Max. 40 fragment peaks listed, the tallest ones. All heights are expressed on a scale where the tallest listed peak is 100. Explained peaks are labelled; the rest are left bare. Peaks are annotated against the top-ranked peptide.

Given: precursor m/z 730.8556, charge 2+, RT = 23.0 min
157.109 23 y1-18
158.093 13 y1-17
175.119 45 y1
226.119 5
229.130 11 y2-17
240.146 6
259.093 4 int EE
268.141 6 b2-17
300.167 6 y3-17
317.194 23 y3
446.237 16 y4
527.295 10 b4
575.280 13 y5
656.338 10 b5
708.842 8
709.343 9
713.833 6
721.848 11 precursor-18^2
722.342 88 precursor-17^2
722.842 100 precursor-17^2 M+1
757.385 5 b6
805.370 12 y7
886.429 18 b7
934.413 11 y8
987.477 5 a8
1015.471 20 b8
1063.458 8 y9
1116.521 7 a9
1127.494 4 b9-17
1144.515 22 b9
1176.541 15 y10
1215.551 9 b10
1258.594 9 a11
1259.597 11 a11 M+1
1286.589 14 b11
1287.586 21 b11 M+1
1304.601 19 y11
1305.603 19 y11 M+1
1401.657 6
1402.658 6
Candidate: RQLEETEEEAAR - secure
Formula: C58H97N19O25; Theoretical neutral mass: 1459.6903 Da; Error: +4.3 ppm; Explained intensity: 93%; Protein match: Myosin-9a isoform X1 (myh9a, A0A8M2BD16); Observed mass: 1459.697 Da

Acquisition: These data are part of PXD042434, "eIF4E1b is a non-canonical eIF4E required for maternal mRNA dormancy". Origin (species): Danio rerio. Cleaved with trypsin. These are HCD spectra.